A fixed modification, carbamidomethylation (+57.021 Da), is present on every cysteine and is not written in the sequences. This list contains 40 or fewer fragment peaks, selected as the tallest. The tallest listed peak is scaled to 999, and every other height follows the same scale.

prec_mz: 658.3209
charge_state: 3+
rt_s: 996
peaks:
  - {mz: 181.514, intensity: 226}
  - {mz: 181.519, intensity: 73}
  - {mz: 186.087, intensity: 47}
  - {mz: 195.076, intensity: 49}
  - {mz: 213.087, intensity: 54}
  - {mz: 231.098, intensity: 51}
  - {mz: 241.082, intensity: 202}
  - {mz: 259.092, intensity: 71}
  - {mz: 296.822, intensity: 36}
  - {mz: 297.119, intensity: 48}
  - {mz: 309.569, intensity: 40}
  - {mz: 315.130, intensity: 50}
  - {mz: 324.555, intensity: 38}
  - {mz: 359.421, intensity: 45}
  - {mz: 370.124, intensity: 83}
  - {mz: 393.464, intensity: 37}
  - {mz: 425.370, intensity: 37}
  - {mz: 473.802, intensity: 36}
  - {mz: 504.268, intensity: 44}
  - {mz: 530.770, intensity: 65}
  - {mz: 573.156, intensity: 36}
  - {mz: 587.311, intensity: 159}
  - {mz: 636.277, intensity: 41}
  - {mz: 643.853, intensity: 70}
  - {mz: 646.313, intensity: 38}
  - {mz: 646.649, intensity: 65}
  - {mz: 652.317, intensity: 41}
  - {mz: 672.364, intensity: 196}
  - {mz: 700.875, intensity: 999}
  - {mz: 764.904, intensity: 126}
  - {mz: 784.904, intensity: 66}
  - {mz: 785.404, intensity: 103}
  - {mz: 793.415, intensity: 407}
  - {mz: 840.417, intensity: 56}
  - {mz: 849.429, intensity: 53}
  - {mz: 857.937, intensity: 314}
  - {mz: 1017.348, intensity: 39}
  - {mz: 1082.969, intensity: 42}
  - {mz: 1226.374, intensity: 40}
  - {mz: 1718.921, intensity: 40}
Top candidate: EEEGQGGLLLEANAACRR - 0.90
PTMs: only the fixed ones | Chemical formula: C79H133N27O30S | Error: -1.2 ppm | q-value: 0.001 | Protein: Uncharacterized protein (CHLRE_08g377850v5, A0A2K3DHT9) | Location: 249-266 | Taxon: Chlamydomonas reinhardtii | Observed mass: 1971.941 Da
Peak assignments: 186.09 = int GQ | 231.10 = a2 | 241.08 = b2-H2O | 259.09 = b2 | 297.12 = int EGQ-H2O | 315.13 = int EGQ | 370.12 = b3-H2O | 530.77 = y9^2 | 587.31 = y10^2 | 643.85 = y11^2 | 652.32 = precursor-H2O^3 | 672.36 = y12^2 | 700.88 = y13^2 | 764.90 = y14^2 | 784.90 = y15-NH3^2 | 785.40 = y15-NH3^2 M+1 | 793.42 = y15^2 | 849.43 = y16-NH3^2 | 857.94 = y16^2

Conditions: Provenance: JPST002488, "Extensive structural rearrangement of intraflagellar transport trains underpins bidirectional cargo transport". Species: Chlamydomonas reinhardtii. Conditions of this sample: strain: CC-4422 (dhc1b-3, mt+); genotype: dhc1b-3 temperature-sensitive dynein-2 heavy chain mutant; material: cilia; treatment: 34 °C for 10 hours, in situ DSSO cross-linking; medium: Tris-acetate-phosphate (TAP); extract: DSSO cross-linked peptides, size exclusion chromatography fraction; fraction: SEC B2. Enzymatic digestion was performed using trypsin. MS used: Orbitrap Eclipse.